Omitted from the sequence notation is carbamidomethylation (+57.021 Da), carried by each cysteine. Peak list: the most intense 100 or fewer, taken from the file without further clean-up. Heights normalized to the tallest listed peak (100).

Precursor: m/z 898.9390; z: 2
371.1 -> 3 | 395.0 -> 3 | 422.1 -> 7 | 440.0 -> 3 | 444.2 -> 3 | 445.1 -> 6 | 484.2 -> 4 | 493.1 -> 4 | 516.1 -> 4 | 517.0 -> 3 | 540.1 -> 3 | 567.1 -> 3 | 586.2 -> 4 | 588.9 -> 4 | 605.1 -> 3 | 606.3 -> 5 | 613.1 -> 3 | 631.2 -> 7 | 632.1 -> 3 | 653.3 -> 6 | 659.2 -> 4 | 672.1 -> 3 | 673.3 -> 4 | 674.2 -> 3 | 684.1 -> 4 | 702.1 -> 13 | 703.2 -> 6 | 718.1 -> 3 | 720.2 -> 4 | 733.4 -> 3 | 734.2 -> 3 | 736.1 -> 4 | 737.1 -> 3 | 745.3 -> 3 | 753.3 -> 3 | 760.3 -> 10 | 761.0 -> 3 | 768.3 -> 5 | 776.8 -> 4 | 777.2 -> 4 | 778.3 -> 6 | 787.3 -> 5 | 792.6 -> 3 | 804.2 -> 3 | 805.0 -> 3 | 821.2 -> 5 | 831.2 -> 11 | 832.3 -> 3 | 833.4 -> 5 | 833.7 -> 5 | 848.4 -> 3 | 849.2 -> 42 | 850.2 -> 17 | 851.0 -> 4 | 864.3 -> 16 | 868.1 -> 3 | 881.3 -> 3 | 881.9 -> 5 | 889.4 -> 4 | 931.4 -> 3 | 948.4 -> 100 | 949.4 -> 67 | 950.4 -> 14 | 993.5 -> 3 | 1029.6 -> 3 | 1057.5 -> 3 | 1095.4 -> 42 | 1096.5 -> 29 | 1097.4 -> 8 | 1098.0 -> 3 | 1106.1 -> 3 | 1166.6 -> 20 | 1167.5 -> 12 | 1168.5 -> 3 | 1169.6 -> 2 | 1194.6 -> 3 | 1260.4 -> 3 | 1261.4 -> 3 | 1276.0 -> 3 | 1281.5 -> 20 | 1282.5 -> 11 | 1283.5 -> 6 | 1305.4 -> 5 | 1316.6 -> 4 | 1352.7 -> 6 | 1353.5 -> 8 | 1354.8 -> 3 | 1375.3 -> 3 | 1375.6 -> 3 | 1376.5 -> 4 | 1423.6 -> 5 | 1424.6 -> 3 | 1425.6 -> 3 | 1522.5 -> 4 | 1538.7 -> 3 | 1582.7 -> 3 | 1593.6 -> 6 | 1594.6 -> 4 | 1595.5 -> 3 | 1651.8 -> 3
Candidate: MIEAADAFPMNLAFAGK (prob. 99%)
Mods: none | Monoisotopic mass: 1795.8637 Da | Explained intensity: 62% | Cleavages seen: 12 of 16 | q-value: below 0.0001
Peak assignments: y4 (422.1), y5 (493.1), y6 (606.3), y9 (948.4), y10 (1095.4), y11 (1166.6), y12 (1281.5), y14 (1423.6), y15^2+ (776.8), b4 (445.1), b5 (516.1), b6 (631.2), b7 (702.1), b8 (849.2), b13 (1375.6), b14 (1522.5), b15 (1593.6), b6-H2O (613.1), b7-H2O (684.1), b8-H2O (831.2), b6 M+1 (632.1), b7 M+1 (703.2), b8-H2O M+1 (832.3), b8 M+1 (850.2), y9 M+1 (949.4), y10 M+1 (1096.5), y11 M+1 (1167.5), y12 M+1 (1282.5), y14 M+1 (1424.6), b15 M+1 (1594.6)

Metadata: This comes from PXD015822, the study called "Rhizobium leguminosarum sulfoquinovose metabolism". The material is from Rhizobium cf. leguminosarum. Protein digestion was performed with trypsin. The peptide ions were fragmented by CID; the mass spectrometer was LTQ Orbitrap Elite. Low-resolution MS/MS; allow 0.5 m/z on fragment masses.